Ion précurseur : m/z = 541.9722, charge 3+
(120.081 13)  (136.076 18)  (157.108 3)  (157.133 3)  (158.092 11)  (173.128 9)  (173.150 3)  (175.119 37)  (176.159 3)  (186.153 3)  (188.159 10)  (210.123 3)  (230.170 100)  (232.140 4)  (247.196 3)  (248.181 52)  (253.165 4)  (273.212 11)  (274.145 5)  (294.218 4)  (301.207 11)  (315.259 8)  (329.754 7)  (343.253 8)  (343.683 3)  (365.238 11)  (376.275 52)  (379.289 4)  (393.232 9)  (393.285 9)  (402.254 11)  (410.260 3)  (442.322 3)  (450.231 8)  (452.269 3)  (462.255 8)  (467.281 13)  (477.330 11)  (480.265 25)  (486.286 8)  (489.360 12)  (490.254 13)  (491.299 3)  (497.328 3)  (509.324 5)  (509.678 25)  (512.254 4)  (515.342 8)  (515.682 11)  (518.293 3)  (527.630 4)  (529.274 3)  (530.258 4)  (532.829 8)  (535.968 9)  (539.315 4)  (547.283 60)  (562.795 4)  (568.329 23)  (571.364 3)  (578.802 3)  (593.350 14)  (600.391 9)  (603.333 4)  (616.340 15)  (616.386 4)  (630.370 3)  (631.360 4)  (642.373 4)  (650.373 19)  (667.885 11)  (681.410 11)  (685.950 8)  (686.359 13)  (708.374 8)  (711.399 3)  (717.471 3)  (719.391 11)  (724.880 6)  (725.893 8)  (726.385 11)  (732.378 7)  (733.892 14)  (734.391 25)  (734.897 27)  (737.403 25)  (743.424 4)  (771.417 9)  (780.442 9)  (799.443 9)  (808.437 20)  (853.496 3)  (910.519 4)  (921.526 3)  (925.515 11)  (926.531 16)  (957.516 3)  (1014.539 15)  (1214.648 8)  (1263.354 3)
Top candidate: [TMT6plex]-YSLGSALRPSTSR
Estimated confidence: 0.99
Calculated monoisotopic mass: 1622.8943 Da
Intensity explained: 44%
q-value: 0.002
Protein: Vimentin (VIM, P08670)
Protein positions: 38-50
Species: Homo sapiens
Peptide ends: one end was not made by the enzyme
Residues whose order the peaks leave open: T11-S12
Peak annotations: 136.08 = imm Y, 157.11 = y1-H2O, 158.09 = y1-NH3, 175.12 = y1, 230.17 = cleaved tag, 274.15 = y5^2, 343.68 = y6-NH3^2, 365.24 = a1, 393.23 = b1, 450.23 = y4, 452.27 = a2, 462.26 = b2-H2O, 480.27 = b2, 529.27 = y5-H2O, 530.26 = y5-NH3, 535.97 = precursor-H2O^3, 539.32 = b8^2, 547.28 = y5, 593.35 = b3, 616.34 = y12^2, 631.36 = b10^2, 650.37 = b4, 686.36 = y6-NH3, 719.39 = b5-H2O, 737.40 = b5, 780.44 = a6, 799.44 = y7-NH3, 808.44 = b6, 921.53 = b7, 957.52 = y9-NH3, 1014.54 = y10-NH3, 1214.65 = y12-NH3

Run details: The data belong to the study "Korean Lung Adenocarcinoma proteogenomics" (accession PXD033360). The sample was obtained from Homo sapiens. Sample details: material: lung tissue; clinical group: never-smoker lung adenocarcinoma without EGFR or ALK alteration; extract: tryptic peptides, high-pH reversed-phase fraction, global proteome; fraction: 10. The peptides result from digestion with trypsin. Instrument = Q Exactive; fragmentation = HCD.